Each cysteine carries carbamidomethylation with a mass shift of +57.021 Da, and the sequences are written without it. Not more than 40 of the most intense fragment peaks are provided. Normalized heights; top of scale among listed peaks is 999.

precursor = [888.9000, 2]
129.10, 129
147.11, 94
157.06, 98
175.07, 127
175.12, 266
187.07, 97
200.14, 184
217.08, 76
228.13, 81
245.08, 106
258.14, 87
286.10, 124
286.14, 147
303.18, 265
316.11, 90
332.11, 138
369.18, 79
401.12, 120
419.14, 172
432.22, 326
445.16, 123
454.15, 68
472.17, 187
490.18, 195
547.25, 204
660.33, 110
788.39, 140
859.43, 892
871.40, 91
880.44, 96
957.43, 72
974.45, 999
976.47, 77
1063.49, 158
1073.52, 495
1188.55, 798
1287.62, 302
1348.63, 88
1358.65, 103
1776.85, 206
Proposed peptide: SSEDAVDVN[Deamidated]AQIDEQR (0.99)
Bonds covered: 13 of 15 | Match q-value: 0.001 | Precursor neutral mass: 1775.785 Da | Residues whose order the peaks leave open: E3-D4
Fragment matches: {"b2-18": 157.06, "b2": 175.07, "y1": 175.12, "internal-DA": 187.07, "internal-SE": 217.08, "internal-ED": 245.08, "b3-18": 286.10, "internal-DAV": 286.14, "y2": 303.18, "internal-EDA": 316.11, "internal-SED": 332.11, "b4": 419.14, "y3": 432.22, "b5-18": 472.17, "b5": 490.18, "y4": 547.25, "y5": 660.33, "y6": 788.39, "y7": 859.43, "y8-17": 957.43, "y8": 974.45, "y9": 1073.52, "y10": 1188.55, "y11": 1287.62, "y12": 1358.65}

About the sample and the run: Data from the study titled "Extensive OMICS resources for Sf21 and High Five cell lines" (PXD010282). Species listed for the study: Spodoptera frugiperda and Trichoplusia ni. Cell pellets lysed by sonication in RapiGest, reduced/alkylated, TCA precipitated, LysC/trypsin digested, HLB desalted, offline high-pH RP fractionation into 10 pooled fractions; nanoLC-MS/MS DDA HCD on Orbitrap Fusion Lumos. Sample conditions: strain: Sf21; material: cells; extract: tryptic peptides, high pH reversed-phase prefractionated; method: MaxQuant Andromeda peak list, HCD FTMS. Digest: trypsin. Where isotope peaks gave a fragment's charge, it was converted to its singly charged m/z.